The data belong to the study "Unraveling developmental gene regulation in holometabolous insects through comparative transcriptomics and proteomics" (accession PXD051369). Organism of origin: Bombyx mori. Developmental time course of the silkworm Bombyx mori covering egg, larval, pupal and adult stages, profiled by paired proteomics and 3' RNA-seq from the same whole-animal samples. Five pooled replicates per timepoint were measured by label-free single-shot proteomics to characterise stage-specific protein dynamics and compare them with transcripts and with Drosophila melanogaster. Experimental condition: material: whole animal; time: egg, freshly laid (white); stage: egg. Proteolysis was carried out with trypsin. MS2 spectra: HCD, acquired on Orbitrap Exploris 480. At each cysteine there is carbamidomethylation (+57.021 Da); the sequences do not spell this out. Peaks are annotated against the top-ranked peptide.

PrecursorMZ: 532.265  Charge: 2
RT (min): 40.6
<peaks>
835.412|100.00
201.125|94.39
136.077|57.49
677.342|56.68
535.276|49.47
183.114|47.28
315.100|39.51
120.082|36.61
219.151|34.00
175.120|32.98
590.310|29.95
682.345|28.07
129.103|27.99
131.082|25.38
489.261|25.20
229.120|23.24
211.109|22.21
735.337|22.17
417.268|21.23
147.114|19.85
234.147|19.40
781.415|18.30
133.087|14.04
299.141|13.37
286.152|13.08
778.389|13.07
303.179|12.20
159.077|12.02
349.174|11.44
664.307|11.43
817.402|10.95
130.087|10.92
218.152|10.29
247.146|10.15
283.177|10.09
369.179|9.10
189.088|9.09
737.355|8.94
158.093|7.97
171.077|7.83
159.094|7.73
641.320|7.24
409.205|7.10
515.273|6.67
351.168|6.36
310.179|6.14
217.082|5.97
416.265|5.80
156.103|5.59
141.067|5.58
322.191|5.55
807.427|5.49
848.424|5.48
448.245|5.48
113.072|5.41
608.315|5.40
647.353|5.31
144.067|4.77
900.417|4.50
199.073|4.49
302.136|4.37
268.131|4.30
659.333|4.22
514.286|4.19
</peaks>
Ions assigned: y1 +R (175.120), y2 +Q (303.179), y3 +W (489.261), y4 +T (590.310), y5 +S (677.342), y6 +T (778.389), y7 +G (835.412), b2 +EV (229.120), y1-NH3 (158.093), y2-NH3 (286.152), y5-H2O (659.333), y7-H2O (817.402), y7-H2O++ (409.205), b2-H2O (211.109), b3-H2O (268.131), b4-H2O (369.179), a2 (201.125), GT-CO internal (131.082), GT-H2O internal (141.067), GT internal (159.077), TS-H2O internal (171.077), TS internal (189.088), imm. W (159.094)
Likeliest peptide: EVGTSTWQR (confident)
Molecular formula: C45H70N14O16 | Monoisotopic mass: 1062.5094 Da | Intensity explained: 46% | Cleavages seen: 7 of 8 | Order taken from the database: E1-V2